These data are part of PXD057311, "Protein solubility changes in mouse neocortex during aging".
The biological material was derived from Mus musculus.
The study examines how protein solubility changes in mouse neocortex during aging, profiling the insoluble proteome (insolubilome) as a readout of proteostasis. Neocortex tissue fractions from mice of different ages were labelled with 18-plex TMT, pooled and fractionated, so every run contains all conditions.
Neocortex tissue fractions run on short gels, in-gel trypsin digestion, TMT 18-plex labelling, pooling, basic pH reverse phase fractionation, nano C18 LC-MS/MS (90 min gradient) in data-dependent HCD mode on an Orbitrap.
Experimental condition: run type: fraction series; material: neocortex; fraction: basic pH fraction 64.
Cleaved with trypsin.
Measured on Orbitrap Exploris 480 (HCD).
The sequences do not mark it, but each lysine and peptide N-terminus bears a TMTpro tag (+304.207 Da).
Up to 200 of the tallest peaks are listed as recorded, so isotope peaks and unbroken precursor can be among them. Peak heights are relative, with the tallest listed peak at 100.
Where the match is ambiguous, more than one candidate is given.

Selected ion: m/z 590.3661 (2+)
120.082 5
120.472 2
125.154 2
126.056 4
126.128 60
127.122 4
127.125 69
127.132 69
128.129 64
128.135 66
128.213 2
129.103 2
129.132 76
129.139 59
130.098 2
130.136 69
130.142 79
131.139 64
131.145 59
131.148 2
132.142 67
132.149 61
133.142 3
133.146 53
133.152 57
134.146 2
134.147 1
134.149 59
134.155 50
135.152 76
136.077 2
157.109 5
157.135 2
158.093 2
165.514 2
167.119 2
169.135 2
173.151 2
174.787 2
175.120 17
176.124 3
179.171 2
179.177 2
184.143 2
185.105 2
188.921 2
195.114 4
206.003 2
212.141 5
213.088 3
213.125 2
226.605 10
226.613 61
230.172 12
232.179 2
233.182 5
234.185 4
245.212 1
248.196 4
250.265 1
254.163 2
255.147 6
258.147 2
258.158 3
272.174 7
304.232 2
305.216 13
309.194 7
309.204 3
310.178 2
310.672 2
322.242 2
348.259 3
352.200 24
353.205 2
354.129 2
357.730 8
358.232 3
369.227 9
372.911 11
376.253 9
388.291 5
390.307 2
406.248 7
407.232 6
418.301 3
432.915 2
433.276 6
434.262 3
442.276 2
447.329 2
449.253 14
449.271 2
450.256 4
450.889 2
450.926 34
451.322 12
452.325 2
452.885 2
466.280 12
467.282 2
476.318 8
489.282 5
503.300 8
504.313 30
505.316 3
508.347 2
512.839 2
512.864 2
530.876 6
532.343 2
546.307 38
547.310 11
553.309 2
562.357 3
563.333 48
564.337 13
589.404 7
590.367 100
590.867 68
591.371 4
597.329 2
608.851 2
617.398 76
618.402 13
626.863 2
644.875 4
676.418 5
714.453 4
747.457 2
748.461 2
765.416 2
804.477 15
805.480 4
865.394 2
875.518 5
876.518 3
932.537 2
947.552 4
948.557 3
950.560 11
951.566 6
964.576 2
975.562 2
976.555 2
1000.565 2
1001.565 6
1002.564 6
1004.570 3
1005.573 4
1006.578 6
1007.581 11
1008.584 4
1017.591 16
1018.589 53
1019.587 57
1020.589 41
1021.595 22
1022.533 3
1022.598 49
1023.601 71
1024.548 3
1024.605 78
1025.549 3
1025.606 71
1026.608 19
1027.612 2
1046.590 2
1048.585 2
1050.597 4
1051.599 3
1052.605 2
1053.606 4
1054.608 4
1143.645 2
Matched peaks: 175.120 = y1; 272.174 = y2; 369.227 = y3; 466.280 = y4; 563.333 = y5; 676.418 = y6; 747.457 = y7; 804.477 = y8; 376.253 = b1; 433.276 = b2; 504.313 = b3; 617.398 = b4; 714.453 = b5; 157.109 = y1-H2O; 158.093 = y1-NH3; 254.163 = y2-H2O; 255.147 = y2-NH3; 352.200 = y3-NH3; 449.253 = y4-NH3; 546.307 = y5-NH3; 348.259 = a1; 476.318 = a3; 589.404 = a4; 590.367 = precursor²⁺; 305.216 = cleaved tag; 126.128 = tag reporter; 127.122 = tag reporter; 127.125 = tag reporter; 127.132 = tag reporter; 128.129 = tag reporter; 128.135 = tag reporter; 129.132 = tag reporter; 129.139 = tag reporter; 130.136 = tag reporter; 130.142 = tag reporter; 131.139 = tag reporter; 131.145 = tag reporter; 131.148 = tag reporter; 132.142 = tag reporter; 132.149 = tag reporter; 133.142 = tag reporter; 133.146 = tag reporter; 133.152 = tag reporter; 134.146 = tag reporter; 134.147 = tag reporter; 134.149 = tag reporter; 134.155 = tag reporter; 135.152 = tag reporter; 176.124 = y1 isotope; 353.205 = y3-NH3 isotope; 450.256 = y4-NH3 isotope; 467.282 = y4 isotope; 505.316 = b3 isotope; 547.310 = y5-NH3 isotope; 564.337 = y5 isotope; 590.867 = precursor²⁺ isotope; 591.371 = precursor²⁺ 2nd isotope; 618.402 = b4 isotope; 805.480 = y8 isotope
Peptide call: AGALPPPPR (99%)
Modified residues: only the fixed ones | Chemical formula: C48[13C]7H91N13[15N]2O13 | Calculated mass: 1178.7096 Da | Error: +6.8 ppm | Matched intensity: 65% | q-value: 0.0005 | Source protein: Voltage-gated inwardly rectifying potassium channel KCNH2 (Kcnh2, O35219) | Protein positions: 295-303 | Protein's organism: Mus musculus